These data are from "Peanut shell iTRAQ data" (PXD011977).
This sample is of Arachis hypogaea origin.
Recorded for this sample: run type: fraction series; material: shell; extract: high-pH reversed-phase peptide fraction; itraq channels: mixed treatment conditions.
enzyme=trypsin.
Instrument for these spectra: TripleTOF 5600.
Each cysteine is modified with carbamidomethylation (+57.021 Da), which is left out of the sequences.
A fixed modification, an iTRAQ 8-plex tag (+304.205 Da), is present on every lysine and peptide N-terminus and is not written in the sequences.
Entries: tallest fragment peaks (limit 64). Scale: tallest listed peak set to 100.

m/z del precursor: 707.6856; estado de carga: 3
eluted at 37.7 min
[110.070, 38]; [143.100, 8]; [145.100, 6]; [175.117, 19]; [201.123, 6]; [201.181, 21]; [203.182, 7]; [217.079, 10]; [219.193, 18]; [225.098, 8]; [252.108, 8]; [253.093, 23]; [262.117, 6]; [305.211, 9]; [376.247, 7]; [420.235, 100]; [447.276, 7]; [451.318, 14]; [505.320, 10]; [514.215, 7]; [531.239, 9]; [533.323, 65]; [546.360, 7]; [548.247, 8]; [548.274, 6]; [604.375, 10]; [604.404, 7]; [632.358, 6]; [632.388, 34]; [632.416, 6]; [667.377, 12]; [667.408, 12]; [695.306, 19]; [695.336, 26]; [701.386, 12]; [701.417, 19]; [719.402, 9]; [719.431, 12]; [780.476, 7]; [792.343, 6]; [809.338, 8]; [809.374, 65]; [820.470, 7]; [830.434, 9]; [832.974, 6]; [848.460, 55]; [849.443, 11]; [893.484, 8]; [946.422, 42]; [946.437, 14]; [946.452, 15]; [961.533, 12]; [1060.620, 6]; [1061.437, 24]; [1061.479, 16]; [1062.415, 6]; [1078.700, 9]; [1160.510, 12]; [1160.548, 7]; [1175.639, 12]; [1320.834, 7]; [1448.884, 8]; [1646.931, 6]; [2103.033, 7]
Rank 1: DIVSELVDHNFNCVR
Certainty: confident
Alternative assignments: none found
Modifications: only the fixed ones; Elemental formula: C84[13C]7H145N26[15N]O29S; Calculated monoisotopic mass: 2120.0627 Da; Matched intensity: 60%; Cleavages seen: 11 of 14; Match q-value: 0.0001; Protein: Glycoside hydrolase family 5 domain-containing protein (Ahy_A02g005385, A0A445E6U9); Observed mass: 2120.035 Da; Order not shown by the fragments: F11-V14
Peak identities: [(110.07, "imm(H)"), (175.12, "y1"), (225.10, "internal DH-CO"), (252.11, "internal HN"), (253.09, "internal DH"), (262.12, "internal NF"), (305.21, "intact tag"), (420.24, "b1"), (505.32, "a2"), (531.24, "y8^2+"), (533.32, "b2"), (604.40, "a3"), (632.39, "b3"), (695.34, "y5"), (701.42, "b4-H2O"), (719.43, "b4"), (792.34, "y6-NH3"), (809.37, "y6"), (820.47, "a5"), (848.46, "b5"), (946.44, "y7"), (961.53, "b6"), (1060.62, "b7"), (1061.48, "y8"), (1160.51, "y9"), (1175.64, "b8")]
Further peaks fit a co-eluting peptide: IKIDELQESLNSAISEK [z=4] - y1 451.32, y4 780.48, b4 1078.70, b6 1320.83, b7 1448.88